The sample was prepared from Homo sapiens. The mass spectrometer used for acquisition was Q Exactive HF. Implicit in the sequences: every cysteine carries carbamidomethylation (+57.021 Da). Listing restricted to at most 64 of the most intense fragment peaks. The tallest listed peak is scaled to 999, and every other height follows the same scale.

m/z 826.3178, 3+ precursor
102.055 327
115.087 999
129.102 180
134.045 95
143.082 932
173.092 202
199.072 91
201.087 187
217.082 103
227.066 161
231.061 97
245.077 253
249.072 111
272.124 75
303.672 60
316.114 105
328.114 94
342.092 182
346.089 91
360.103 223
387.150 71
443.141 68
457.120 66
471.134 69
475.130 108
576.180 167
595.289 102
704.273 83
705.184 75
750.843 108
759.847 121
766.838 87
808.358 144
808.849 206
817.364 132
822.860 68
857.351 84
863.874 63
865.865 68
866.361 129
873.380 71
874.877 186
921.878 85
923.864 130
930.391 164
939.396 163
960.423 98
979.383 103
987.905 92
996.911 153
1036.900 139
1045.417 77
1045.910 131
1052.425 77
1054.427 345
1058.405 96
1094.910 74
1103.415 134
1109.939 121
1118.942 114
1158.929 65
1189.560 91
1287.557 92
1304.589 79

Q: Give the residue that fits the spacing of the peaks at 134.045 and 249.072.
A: It works out to 115.027, which fits aspartate (D) (residue mass 115.027).

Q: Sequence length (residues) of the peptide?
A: 21 residues.

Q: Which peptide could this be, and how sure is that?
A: AAEDDEDDDVDTKKQKT(+79.97)DEDD (very strong, 99%)

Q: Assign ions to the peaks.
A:
m/z 102.055: imm E
m/z 115.087: a2
m/z 134.045: y1
m/z 143.082: b2
m/z 173.092: AE-CO internal
m/z 199.072: DT-H2O internal
m/z 201.087: AE internal
m/z 217.082: DT internal
m/z 227.066: ED-H2O internal
m/z 231.061: y2-H2O
m/z 245.077: ED internal
m/z 249.072: y2
m/z 272.124: b3
m/z 316.114: AED internal
m/z 346.089: DDD internal
m/z 360.103: y3-H2O
m/z 387.150: b4
m/z 475.130: y4-H2O
m/z 576.180: y5-H3PO4
m/z 595.289: y10-H3PO4²⁺
m/z 704.273: y6-H3PO4
m/z 759.847: y13-H3PO4²⁺
m/z 808.849: y13²⁺
m/z 817.364: y14-H3PO4²⁺
m/z 857.351: y14-H2O²⁺
m/z 866.361: y14²⁺
m/z 874.877: y15-H3PO4²⁺
m/z 923.864: y15²⁺
m/z 939.396: y16-H3PO4²⁺
m/z 960.423: y8-H3PO4
m/z 979.383: y16-H2O²⁺
m/z 996.911: y17-H3PO4²⁺
m/z 1036.900: y17-H2O²⁺
m/z 1045.910: y17²⁺
m/z 1054.427: y18-H3PO4²⁺
m/z 1058.405: y8
m/z 1094.910: y18-NH3²⁺
m/z 1103.415: y18²⁺
m/z 1118.942: y19-H3PO4²⁺
m/z 1158.929: y19-H2O²⁺
m/z 1189.560: y10-H3PO4
m/z 1287.557: y10
m/z 1304.589: y11-H3PO4

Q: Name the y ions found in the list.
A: y1, y2, y8, y10, y13, y14, y15, y17 and y18.

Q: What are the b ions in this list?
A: b2, b3 and b4.

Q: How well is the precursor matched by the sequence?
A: Theoretical m/z = 826.3168, thus error = +1.2 ppm.

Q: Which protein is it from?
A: Prothymosin alpha (PTMA, P06454), residues 91 to 111.